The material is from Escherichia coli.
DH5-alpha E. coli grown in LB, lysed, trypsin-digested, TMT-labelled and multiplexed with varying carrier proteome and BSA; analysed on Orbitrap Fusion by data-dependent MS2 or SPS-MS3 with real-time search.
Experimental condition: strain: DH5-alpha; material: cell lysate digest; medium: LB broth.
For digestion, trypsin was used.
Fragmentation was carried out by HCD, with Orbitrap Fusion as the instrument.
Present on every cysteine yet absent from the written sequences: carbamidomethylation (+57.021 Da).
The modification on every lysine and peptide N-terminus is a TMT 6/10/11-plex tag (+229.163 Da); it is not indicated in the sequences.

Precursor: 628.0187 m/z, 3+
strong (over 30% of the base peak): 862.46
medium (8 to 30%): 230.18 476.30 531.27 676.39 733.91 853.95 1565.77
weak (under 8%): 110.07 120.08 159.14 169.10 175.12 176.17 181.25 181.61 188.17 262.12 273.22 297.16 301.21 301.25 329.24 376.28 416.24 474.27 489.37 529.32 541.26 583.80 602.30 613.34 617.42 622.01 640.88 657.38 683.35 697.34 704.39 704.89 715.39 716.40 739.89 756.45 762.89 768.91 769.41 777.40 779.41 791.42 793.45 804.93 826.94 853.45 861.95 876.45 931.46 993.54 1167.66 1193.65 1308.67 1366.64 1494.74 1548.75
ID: no reliable match
Precursor neutral mass: 1881.034 Da